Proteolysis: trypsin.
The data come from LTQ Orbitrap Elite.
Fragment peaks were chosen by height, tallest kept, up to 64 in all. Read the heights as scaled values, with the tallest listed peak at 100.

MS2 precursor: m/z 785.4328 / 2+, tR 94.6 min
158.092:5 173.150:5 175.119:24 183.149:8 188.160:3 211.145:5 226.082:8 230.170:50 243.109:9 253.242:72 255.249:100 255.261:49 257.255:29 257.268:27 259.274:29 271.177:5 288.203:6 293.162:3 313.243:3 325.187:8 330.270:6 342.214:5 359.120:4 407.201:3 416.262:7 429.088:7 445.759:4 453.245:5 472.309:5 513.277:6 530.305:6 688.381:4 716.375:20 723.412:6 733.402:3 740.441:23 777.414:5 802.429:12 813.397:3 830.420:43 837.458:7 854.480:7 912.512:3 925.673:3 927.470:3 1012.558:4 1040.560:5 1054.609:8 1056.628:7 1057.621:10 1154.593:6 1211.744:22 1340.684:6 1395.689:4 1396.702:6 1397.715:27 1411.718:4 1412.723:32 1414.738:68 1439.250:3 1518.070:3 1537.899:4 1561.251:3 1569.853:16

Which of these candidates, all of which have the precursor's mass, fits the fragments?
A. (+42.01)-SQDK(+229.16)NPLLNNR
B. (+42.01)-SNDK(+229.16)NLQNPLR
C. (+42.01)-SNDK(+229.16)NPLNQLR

(C)
Matched b and y ions stand at 1 for A, 8 for B and 13 for C.

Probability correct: 99%
What each peak is: 158.092 is y1-NH3, 175.119 is y1, 226.082 is b2-H2O, 230.170 is tag ion, 271.177 is y2-NH3, 288.203 is y2, 325.187 is int NPL, 359.120 is b3, 407.201 is b5-NH3^2, 416.262 is y3, 453.245 is int PLNQ, 513.277 is y4-NH3, 530.305 is y4, 688.381 is a4, 716.375 is b4, 723.412 is y6-NH3, 740.441 is y6, 802.429 is a5, 813.397 is b5-NH3, 830.420 is b5, 837.458 is y7-NH3, 854.480 is y7, 927.470 is b6, 1012.558 is a7, 1040.560 is b7, 1154.593 is b8, 1211.744 is y8, 1569.853 is p